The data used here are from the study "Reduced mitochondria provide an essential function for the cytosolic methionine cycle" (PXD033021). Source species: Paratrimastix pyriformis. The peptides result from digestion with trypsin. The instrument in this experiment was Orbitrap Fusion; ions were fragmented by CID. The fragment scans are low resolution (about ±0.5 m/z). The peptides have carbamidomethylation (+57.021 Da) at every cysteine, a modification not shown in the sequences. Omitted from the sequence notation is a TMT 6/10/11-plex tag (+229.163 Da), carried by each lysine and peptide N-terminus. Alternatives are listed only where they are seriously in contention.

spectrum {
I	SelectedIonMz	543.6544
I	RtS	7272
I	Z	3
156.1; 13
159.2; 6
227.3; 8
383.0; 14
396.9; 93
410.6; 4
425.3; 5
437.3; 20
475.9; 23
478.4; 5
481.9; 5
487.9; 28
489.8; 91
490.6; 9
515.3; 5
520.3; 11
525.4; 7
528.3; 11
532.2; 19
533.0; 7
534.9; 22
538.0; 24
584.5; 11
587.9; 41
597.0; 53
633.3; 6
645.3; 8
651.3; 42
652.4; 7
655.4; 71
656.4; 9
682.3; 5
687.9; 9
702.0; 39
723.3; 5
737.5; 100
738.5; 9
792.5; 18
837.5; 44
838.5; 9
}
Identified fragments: y1 = 156.1, y4 = 437.3, y6 = 651.3, y7 = 837.5, y8^2+ = 487.9, b4 = 584.5, b5 = 655.4, b6 = 792.5, b6^2+ = 396.9, b7^2+ = 489.8, b9^2+ = 597.0, b10^2+ = 645.3, b11^2+ = 702.0, b12^2+ = 737.5, y5-H2O = 520.3, y6-H2O = 633.3, b9-H2O^2+ = 587.9, Imm-W = 159.2, y6 isotope = 652.4, b5 isotope = 656.4, y7 isotope = 838.5
Best match: ALGLAHWITPLAH [almost certain]
PTMs: only the fixed ones | Molecular formula: C75[13C]4H122N19[15N]O17 | Calculated mass: 1627.9401 Da | Share of listed intensity explained: 79% | Bonds covered: 8 of 12 | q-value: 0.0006 | Protein match: Bromodomain adjacent to zinc finger domain protein 1A (PAPYR_677, A0ABQ8UU62) | Taxon: Paratrimastix pyriformis | Observed mass: 1627.941 Da | Residues the ladder does not order: A1-L4, I8-T9